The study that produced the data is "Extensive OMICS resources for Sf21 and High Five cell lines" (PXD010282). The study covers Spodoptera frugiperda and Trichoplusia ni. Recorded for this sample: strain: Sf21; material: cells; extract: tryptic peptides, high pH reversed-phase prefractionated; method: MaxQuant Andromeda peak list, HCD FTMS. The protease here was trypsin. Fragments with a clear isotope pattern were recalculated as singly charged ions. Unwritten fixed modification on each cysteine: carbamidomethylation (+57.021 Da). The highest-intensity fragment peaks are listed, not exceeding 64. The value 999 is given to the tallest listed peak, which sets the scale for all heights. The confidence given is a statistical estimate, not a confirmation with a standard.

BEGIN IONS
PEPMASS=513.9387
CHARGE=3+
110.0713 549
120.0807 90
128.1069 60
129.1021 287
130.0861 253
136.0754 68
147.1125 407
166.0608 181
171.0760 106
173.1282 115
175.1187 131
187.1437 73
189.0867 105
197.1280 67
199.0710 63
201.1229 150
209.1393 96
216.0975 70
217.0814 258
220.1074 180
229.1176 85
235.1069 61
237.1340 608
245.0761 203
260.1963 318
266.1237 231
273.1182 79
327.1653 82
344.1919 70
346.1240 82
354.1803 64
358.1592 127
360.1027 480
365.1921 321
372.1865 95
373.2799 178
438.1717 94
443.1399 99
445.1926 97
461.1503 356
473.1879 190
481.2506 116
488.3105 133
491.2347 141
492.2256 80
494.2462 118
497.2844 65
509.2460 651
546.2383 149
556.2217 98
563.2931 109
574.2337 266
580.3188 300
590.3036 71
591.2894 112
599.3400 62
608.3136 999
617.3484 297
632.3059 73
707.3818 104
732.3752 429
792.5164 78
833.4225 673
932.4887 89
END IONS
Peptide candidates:
* VHQSGVVTDEDLIK (confident)
Mods: none | Intensity explained: 81% | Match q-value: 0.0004
Peak identities: 110.0713 is immonium H, 129.1021 is y1-H2O, 130.0861 is y1-NH3, 147.1125 is y1, 173.1282 is int VT-CO, 187.1437 is y3^2, 189.0867 is int TD-CO, 199.0710 is int TD-H2O, 201.1229 is int VT, 209.1393 is a2, 216.0975 is int QS, 217.0814 is int TD, 229.1176 is int DL, 237.1340 is b2, 245.0761 is int DE, 260.1963 is y2, 266.1237 is int HQ, 273.1182 is int QSG, 346.1240 is int TDE, 358.1592 is int EDL, 360.1027 is int DED, 365.1921 is b3, 372.1865 is int QSGV, 373.2799 is y3, 445.1926 is int VTDE, 461.1503 is int TDED, 473.1879 is int DEDL, 481.2506 is a5, 488.3105 is y4, 491.2347 is b5-H2O, 509.2460 is b5, 580.3188 is a6, 590.3036 is b6-H2O, 591.2894 is b6-NH3, 599.3400 is y5-H2O, 608.3136 is b6, 617.3484 is y5, 707.3818 is b7, 732.3752 is y6, 833.4225 is y7, 932.4887 is y8